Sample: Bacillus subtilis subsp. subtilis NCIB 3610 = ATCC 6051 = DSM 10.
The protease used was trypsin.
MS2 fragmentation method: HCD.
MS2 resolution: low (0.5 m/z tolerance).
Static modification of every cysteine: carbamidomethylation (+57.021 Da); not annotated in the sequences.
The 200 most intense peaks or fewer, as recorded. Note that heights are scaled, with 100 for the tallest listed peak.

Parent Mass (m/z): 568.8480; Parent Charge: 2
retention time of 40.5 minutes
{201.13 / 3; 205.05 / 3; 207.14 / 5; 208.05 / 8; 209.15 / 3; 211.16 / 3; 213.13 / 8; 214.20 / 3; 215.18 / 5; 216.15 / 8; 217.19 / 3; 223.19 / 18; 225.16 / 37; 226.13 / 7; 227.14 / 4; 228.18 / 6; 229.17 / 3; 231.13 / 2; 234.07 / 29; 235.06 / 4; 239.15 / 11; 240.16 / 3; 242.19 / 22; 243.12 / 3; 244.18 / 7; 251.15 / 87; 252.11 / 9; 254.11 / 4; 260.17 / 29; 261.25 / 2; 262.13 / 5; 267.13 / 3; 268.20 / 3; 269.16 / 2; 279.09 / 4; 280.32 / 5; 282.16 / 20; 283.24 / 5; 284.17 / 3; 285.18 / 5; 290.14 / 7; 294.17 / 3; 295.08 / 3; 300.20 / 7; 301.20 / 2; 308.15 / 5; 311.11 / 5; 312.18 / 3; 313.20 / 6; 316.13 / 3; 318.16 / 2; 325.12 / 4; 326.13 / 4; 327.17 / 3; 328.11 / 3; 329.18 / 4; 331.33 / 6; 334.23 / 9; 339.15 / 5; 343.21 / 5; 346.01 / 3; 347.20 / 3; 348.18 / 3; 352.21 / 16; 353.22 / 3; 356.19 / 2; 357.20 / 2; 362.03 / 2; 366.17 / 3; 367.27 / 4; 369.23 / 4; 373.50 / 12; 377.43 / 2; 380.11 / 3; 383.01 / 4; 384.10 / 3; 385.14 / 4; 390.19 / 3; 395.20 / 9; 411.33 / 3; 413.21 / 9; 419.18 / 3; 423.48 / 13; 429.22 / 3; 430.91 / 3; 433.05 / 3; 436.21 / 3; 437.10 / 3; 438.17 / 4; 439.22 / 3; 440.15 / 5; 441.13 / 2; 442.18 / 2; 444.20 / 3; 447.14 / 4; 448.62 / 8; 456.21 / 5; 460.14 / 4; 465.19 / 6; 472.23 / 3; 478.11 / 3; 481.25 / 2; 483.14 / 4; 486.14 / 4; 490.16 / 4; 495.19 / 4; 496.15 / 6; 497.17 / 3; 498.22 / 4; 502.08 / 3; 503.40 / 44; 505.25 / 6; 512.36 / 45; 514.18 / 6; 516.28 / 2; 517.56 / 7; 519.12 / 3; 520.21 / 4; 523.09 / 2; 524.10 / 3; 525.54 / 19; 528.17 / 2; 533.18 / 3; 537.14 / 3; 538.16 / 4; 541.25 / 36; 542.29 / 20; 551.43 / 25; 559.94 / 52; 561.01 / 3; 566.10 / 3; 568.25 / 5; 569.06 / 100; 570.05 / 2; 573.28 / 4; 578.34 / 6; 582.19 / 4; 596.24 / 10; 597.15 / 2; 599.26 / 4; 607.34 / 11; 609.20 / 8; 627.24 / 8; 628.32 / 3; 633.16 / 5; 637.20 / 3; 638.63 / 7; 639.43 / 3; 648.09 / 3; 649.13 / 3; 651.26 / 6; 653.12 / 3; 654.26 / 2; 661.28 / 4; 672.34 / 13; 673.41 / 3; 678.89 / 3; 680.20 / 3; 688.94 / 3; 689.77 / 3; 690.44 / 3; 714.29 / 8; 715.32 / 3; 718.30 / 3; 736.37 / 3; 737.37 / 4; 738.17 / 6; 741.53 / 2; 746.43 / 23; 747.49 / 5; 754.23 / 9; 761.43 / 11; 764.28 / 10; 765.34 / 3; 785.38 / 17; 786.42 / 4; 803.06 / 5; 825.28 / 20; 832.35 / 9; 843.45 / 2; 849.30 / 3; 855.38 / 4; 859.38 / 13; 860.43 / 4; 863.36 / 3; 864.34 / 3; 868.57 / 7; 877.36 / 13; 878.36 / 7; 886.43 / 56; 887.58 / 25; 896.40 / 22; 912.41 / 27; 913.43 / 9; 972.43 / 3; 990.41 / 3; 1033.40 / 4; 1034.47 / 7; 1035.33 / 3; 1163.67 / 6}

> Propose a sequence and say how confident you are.
- IHTLMPAIIK	0.99

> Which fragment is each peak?
a_2 = 223.19, y_2-18 = 242.19, b_2 = 251.15, y_2 = 260.17, b_3 = 352.21, b_3+i = 353.22, y_4 = 444.20, b_4-18 = 447.14, b_4 = 465.19, y_9-18^2 = 503.40, y_9^2 = 512.36, y_5 = 541.25, parent-18^2 = 559.94, b_5 = 596.24, b_5+i = 597.15, y_6 = 672.34, y_6+i = 673.41, b_7 = 764.28, b_7+i = 765.34, y_7 = 785.38, y_7+i = 786.42, b_8-18 = 859.38, b_8-18+i = 860.43, b_8 = 877.36, b_8+i = 878.36, y_8 = 886.43, y_8+i = 887.58, b_9-18 = 972.43

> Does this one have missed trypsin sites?
None were missed.

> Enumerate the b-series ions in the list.
b2, b3, b4, b5, b7 and b8.